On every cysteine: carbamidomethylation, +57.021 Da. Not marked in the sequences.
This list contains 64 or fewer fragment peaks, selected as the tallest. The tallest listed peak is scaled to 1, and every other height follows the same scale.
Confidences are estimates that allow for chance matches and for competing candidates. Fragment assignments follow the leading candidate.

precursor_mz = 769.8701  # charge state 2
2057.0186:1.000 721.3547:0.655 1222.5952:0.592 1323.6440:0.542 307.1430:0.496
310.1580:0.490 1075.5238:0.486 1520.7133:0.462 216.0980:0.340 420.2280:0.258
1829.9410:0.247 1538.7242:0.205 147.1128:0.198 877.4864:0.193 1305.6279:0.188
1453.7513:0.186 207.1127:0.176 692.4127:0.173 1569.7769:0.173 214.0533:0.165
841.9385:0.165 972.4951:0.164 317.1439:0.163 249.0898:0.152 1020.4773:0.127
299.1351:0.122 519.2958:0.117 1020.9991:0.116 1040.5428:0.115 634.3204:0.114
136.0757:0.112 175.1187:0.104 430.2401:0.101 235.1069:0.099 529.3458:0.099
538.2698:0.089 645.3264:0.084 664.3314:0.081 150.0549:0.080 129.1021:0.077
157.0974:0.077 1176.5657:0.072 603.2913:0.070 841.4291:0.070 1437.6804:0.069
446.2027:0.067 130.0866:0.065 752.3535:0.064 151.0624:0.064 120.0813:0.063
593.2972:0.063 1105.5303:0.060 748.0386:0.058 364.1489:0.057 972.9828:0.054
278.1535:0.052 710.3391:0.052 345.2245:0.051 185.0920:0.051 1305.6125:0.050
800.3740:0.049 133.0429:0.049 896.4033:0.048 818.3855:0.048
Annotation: 147.1128 is y1 +K | 307.1430 is y2 +C | 420.2280 is y3 +L | 519.2958 is y4 +V | 634.3204 is y5 +D | 721.3547 is y6 +S | 1075.5238 is y7 +K(+226.08) | 538.2698 is y7++ | 1222.5952 is y8 +F | 1323.6440 is y9 +T | 1437.6804 is y10 +N | 216.0980 is b2 +TN | 317.1439 is b3 +T | 818.3855 is b5 +FK(+226.08) | 129.1021 is y1-H2O | 130.0866 is y1-NH3 | 603.2913 is y8-NH3++ | 1305.6279 is y9-H2O | 710.3391 is y10-H2O++ | 299.1351 is b3-H2O | 446.2027 is b4-H2O | 800.3740 is b5-H2O | 1538.7242 is precursor | 120.0813 is immonium F | 133.0429 is immonium C(cam)
Proposed peptide: TNTFK(+226.08)SDVLCK
Certainty: 90%
Other contenders: none in contention
Modifications: biotinylation on K5
Molecular formula: C66H107N17O21S2
Monoisotopic mass: 1537.7269 Da
Precursor mass error: -0.8 ppm
Explained intensity: 47%
Backbone bonds with an ion: 10 of 10

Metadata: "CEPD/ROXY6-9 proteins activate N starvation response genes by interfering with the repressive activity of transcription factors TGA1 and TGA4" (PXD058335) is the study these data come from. The sample was taken from Arabidopsis thaliana. Recorded for this sample: strain: Col-0; material: root; treatment: biotin 150 µM, 1 h; extract: streptavidin pull-down of biotinylated proteins. Protein digestion was performed with trypsin. Acquired on Q Exactive HF. Processing: isotope clusters collapsed and converted to charge 1; other peaks left as measured.